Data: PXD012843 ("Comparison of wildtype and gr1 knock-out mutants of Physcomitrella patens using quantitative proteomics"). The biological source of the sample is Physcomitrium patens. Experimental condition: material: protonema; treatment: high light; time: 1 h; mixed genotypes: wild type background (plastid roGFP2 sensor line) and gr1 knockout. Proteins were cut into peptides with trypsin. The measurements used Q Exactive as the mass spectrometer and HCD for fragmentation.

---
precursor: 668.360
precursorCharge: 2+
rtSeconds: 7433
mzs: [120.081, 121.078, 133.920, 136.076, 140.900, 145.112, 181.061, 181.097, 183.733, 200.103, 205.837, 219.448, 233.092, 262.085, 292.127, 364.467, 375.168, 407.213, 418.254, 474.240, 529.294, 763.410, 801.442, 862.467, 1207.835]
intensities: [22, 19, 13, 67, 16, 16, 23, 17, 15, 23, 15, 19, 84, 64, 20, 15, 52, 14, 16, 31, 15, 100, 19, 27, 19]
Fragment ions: 763.410 -> y8+; 862.467 -> y9+; 262.085 -> b2+; 375.168 -> b3+; 474.240 -> b4+
Peptide candidates:
- NM[Oxidation]LVVPPGSGIVH (75%)
Measured neutral mass: 1334.705 Da